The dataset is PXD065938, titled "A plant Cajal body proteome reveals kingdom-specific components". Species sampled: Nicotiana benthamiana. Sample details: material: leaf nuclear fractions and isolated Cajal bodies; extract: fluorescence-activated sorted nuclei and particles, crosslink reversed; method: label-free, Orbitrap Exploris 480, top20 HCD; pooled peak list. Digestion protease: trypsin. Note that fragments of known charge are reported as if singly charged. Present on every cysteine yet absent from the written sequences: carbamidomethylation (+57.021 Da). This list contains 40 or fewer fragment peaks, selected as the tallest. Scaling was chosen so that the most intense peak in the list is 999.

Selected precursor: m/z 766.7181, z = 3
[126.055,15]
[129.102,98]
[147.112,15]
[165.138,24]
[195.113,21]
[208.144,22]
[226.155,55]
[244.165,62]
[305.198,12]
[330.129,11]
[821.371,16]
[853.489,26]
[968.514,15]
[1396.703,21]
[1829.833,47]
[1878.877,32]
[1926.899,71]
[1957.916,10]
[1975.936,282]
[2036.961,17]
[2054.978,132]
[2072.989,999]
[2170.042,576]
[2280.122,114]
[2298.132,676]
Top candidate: KPPPGFYDVAEEDRPVEQPK [99%]
Precursor error: -0.1 ppm
Matched intensity: 91%
Bond coverage: 9 of 19
Neutral mass: 2297.132 Da
Residues whose order the peaks leave open: G5-D8, V9-E12, R14-Q18
Fragment matches: [(147.11, "y1"), (244.17, "y2"), (853.49, "y7"), (968.51, "y8"), (1396.70, "y12"), (1878.88, "y16"), (1975.94, "y17"), (2072.99, "y18"), (2170.04, "y19"), (226.16, "b2"), (2054.98, "b18"), (129.10, "y1-H2O"), (1957.92, "y17-H2O"), (208.14, "b2-H2O"), (305.20, "b3-H2O"), (2036.96, "b18-H2O"), (2298.13, "precursor"), (195.11, "int(PP)"), (330.13, "int(AEE)")]